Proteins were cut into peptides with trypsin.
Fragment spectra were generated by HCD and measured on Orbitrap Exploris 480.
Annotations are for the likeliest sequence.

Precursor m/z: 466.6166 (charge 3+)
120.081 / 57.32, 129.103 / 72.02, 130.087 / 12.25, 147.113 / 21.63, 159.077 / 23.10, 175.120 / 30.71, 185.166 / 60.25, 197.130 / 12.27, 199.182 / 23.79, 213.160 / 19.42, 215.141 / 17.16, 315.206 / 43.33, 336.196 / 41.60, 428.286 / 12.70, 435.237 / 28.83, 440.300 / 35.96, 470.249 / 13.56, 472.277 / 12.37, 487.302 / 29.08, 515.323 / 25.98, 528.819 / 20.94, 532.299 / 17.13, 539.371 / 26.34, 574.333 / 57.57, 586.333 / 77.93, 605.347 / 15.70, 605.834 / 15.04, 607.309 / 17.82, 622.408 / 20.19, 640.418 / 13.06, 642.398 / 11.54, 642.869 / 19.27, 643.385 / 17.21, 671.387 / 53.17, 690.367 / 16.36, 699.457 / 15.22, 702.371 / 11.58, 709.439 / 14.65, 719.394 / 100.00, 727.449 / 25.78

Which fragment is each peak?
175.120 is y1 | 487.302 is y5 | 574.333 is y6 | 671.387 is y7 | 336.196 is y7(2+) | 440.300 is b4 | 539.371 is b5 | 640.418 is b6 | 727.449 is b7 | 622.408 is b6-H2O | 709.439 is b7-H2O | 699.457 is a7

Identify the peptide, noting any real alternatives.
RLGIVTSPSGAALR (confidence 99%)

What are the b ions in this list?
b4, b5, b6 and b7.

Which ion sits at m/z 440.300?
For m/z 440.300, the assignment is b4: the first 4 residues (RLGI), charge 1+.

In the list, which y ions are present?
y1, y5, y6 and y7.